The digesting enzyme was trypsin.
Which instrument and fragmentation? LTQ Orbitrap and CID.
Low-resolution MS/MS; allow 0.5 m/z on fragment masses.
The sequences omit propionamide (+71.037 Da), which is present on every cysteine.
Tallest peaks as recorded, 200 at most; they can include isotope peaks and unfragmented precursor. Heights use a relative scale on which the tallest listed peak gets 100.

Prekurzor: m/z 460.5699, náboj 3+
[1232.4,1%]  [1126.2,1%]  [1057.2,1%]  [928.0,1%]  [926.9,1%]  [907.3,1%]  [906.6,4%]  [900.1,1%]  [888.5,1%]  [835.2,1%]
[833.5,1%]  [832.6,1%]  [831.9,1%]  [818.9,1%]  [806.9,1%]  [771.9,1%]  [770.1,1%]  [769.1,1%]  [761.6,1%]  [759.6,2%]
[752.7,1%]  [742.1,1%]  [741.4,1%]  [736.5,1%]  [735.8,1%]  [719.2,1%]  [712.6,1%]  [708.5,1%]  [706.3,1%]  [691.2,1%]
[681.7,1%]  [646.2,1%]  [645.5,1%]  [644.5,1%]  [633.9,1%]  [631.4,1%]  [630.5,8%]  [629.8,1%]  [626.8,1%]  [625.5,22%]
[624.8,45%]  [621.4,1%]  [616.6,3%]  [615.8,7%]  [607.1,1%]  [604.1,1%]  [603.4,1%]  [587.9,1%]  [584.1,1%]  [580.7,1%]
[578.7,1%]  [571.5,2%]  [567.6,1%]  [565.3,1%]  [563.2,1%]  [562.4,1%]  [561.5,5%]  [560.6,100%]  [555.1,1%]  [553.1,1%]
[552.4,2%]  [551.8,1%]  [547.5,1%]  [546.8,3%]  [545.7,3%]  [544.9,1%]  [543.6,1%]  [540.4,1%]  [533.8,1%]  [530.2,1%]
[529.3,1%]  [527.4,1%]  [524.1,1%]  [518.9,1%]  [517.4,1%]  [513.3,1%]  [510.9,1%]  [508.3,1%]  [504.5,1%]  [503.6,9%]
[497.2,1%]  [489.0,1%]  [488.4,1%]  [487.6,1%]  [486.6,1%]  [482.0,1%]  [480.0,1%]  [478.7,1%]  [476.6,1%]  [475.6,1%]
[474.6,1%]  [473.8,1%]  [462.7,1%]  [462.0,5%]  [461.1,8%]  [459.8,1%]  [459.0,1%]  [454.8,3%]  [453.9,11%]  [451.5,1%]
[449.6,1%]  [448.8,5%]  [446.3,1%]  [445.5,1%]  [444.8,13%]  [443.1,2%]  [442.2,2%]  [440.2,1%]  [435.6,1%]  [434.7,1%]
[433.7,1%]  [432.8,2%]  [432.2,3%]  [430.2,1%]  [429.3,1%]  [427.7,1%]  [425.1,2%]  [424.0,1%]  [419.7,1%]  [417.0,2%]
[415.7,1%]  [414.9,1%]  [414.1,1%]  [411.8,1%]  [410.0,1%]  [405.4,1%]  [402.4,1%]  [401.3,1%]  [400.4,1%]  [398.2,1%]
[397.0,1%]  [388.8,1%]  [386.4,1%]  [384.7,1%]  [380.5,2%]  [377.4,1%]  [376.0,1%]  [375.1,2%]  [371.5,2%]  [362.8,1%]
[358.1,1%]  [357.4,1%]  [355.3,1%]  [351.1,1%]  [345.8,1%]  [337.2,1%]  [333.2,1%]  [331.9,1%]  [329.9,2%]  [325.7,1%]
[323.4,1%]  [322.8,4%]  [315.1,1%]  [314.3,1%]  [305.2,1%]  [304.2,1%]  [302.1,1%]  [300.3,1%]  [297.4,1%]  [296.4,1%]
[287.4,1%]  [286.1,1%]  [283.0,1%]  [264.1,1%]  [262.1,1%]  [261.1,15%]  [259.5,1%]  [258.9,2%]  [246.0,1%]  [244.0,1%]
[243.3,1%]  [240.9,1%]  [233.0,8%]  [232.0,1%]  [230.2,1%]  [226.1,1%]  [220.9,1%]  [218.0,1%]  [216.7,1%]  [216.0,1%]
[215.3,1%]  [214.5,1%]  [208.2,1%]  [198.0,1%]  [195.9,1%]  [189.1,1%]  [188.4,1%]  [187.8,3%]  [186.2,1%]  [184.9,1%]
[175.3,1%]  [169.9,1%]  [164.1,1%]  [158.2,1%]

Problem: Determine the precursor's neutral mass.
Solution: It is 1378.688 Da, since (m/z − 1.00728) × 3 gives that value.

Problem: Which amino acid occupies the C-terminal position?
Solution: Arginine, written R.

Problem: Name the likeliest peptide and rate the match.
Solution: MENVFDVLKER
Chance of being right: 99%

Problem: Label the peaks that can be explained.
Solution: y3 = 432.2; y5²⁺ = 322.8; y7 = 906.6; y7²⁺ = 453.9; y8²⁺ = 503.6; y9²⁺ = 560.6; y10²⁺ = 624.8; y10³⁺ = 417.0; b2 = 261.1; b3 = 375.1; y7-H2O²⁺ = 444.8; y10-H2O²⁺ = 615.8; a2 = 233.0

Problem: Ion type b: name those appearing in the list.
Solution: b2 and b3.

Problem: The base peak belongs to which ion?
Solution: m/z 560.6 = y9²⁺; the last 9 residues (NVFDVLKER), charge 2+.

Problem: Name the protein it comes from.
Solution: Tyrosine--tRNA ligase (tyrS, A0A4P9C8D3), residues 1 to 11.